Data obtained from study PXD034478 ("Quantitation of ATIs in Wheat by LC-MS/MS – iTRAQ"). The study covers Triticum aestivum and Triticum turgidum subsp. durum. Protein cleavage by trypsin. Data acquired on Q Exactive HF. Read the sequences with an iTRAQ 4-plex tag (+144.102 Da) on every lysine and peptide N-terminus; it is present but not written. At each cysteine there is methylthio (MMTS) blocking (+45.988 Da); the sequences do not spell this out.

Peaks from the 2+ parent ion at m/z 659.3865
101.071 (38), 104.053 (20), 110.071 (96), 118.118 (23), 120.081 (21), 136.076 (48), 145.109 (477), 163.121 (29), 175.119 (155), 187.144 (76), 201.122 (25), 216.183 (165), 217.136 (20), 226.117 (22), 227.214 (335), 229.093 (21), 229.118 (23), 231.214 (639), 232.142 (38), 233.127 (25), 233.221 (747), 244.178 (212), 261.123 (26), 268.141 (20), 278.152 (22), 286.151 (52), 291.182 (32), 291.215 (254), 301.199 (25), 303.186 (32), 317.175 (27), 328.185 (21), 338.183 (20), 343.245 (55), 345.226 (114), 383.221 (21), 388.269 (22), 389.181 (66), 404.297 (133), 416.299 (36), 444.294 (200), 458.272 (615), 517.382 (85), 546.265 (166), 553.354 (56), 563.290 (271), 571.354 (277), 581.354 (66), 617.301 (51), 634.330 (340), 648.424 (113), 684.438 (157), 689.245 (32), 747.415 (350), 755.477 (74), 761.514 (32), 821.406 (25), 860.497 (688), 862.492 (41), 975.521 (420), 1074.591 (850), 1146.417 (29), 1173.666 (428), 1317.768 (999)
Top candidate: VVDLLAPYQR
Est. probability: 99%
Also possible: none found
Elemental formula: C58[13C]3H100N15[15N]O16 | Theoretical neutral mass: 1316.7574 Da | Precursor mass error: +0.8 ppm | Explained intensity: 63% | Cleavages seen: 7 of 9 | Precursor neutral mass: 1316.758 Da | Residues whose order the peaks leave open: P7-Q9
Labelled peaks:
101.071 38 Imm-Q
104.053 20 none
110.071 96 none
118.118 23 none
120.081 21 none
136.076 48 Imm-Y
145.109 477 tag ion
163.121 29 none
175.119 155 y1
187.144 76 none
201.122 25 int DL-28
216.183 165 a1
217.136 20 none
226.117 22 none
227.214 335 none
229.093 21 none
229.118 23 int DL
231.214 639 none
232.142 38 none
233.127 25 int PY-28
233.221 747 none
244.178 212 b1
261.123 26 int PY
268.141 20 none
278.152 22 none
286.151 52 y2-17
291.182 32 none
291.215 254 none
301.199 25 none
303.186 32 none
317.175 27 none
328.185 21 int VDL
338.183 20 none
343.245 55 b2
345.226 114 none
383.221 21 none
388.269 22 none
389.181 66 int PYQ
404.297 133 none
416.299 36 none
444.294 200 none
458.272 615 b3
517.382 85 none
546.265 166 y4-17
553.354 56 none
563.290 271 y4
571.354 277 b4
581.354 66 none
617.301 51 y5-17
634.330 340 y5
648.424 113 none
684.438 157 b5
689.245 32 none
747.415 350 y6
755.477 74 b6
761.514 32 none
821.406 25 none
860.497 688 y7
862.492 41 none
975.521 420 y8
1074.591 850 y9
1146.417 29 none
1173.666 428 none
1317.768 999 p